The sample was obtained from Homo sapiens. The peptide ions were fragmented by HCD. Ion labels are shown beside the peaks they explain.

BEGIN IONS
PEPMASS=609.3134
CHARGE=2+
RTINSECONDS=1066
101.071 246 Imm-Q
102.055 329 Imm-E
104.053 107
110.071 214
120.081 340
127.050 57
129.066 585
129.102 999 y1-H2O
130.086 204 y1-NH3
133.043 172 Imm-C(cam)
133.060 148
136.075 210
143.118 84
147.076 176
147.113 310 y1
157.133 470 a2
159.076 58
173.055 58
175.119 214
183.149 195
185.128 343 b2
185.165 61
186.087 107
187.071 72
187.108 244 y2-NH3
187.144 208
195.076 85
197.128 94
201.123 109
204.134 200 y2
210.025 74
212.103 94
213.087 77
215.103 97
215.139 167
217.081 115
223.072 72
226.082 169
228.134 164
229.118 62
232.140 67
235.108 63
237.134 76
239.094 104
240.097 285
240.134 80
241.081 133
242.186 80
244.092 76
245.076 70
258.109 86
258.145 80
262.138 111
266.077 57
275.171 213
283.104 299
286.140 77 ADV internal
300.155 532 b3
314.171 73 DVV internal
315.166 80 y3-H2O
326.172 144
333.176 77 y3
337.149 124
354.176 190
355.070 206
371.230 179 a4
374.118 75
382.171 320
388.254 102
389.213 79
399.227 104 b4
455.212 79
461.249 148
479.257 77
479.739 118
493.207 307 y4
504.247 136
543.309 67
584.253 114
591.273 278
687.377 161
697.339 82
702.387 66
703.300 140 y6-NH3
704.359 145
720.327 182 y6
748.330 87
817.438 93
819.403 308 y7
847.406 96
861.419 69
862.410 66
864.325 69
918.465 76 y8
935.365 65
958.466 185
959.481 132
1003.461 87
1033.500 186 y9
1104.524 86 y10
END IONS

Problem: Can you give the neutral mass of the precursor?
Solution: The value is 1216.612 Da, the product of (m/z − 1.00728) and 2.

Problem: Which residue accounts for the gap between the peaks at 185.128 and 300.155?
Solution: Spacing 115.027 -> aspartate (D), residue mass 115.027.

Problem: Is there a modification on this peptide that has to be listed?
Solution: Yes, specifically carbamidomethylation on C8.

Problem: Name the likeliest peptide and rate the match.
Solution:
* LADVVQVC[Carbamidomethyl]EGK - confident, 99%

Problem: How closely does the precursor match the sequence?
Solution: With a calculated m/z of 609.3134, the error comes to +0.1 ppm.

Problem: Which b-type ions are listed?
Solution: b2, b3 and b4.